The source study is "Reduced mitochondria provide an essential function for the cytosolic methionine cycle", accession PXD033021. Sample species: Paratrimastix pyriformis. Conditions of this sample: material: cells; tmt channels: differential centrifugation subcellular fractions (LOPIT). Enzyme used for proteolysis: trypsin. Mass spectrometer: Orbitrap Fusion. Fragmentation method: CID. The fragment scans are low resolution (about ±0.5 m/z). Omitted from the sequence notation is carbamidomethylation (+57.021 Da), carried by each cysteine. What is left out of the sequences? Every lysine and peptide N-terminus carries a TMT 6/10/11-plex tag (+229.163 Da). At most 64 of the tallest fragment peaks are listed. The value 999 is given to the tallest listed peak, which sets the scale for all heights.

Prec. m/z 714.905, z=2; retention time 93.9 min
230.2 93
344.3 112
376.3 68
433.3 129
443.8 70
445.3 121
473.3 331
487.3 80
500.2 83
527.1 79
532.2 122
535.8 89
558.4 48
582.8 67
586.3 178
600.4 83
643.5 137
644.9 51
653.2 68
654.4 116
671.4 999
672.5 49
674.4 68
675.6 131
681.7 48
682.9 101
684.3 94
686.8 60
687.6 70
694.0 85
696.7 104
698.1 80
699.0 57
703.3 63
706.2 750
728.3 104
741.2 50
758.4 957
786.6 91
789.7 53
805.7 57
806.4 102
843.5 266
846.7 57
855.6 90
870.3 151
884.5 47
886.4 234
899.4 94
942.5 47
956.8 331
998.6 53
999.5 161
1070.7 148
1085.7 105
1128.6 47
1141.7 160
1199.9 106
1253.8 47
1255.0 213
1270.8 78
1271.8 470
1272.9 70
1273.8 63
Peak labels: 671.4 (y6); 786.6 (y7 +D); 843.5 (y8 +G); 956.8 (y9 +L); 1085.7 (y10 +E); 344.3 (b1 +N); 473.3 (b2 +E); 586.3 (b3 +L); 643.5 (b4 +G); 758.4 (b5 +D); 886.4 (b6 +Q); 999.5 (b7 +I); 1070.7 (b8 +A); 1141.7 (b9 +A); 1255.0 (b10 +L); 654.4 (y6-NH3); 445.3 (a2); 558.4 (a3); 706.2 (precursor-H2O^2); 672.5 (y6 13C)
Call: NELGDQIAALR (0.99)
Mods: only the fixed ones | Monoisotopic mass: 1427.7935 Da | Bond coverage: 10 of 10 | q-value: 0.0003 | Source protein: Uncharacterized protein (PAPYR_11323, A0ABQ8U871) | Residues the ladder does not order: none